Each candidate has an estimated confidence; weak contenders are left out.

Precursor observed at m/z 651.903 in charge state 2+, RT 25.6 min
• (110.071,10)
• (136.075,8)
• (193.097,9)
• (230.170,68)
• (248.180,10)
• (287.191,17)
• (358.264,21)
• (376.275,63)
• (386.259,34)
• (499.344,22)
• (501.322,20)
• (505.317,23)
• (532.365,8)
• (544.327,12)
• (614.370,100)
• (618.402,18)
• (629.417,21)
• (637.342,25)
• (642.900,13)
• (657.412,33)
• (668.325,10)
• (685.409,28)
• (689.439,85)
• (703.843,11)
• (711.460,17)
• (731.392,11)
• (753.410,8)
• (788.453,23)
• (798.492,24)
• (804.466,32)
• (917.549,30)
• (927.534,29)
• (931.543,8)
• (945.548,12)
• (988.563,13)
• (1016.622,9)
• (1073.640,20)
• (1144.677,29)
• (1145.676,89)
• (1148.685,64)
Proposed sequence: [+229.1629]-GVLDALEK[+229.1629] - secure
Modifications: a TMT 6/10/11-plex tag on the N-terminus and a TMT 6/10/11-plex tag on K8; Molecular formula: C53[13C]8H105N11[15N]2O17; Intensity explained: 60%; Bonds covered: 7 of 7; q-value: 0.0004; Protein: tRNA ligase (CTHT_0034810, G0S6G2); Location: 668-675; Species: Chaetomium thermophilum
Explained peaks:
| m/z | ion |
|---|---|
| 376.275 | y1+ |
| 505.317 | y2+ |
| 618.402 | y3+ |
| 689.439 | y4+ |
| 804.466 | y5+ |
| 917.549 | y6+ |
| 1016.622 | y7+ |
| 287.191 | b1+ |
| 386.259 | b2+ |
| 499.344 | b3+ |
| 614.370 | b4+ |
| 685.409 | b5+ |
| 798.492 | b6+ |
| 927.534 | b7+ |
| 358.264 | a2+ |
| 657.412 | a5+ |
| 642.900 | precursor-H2O++ |
| 230.170 | whole tag |

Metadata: The sample derives from Thermochaetoides thermophila. Proteins were cut into peptides with trypsin. The mass spectrometer used was Q Exactive Plus, with HCD as the fragmentation method.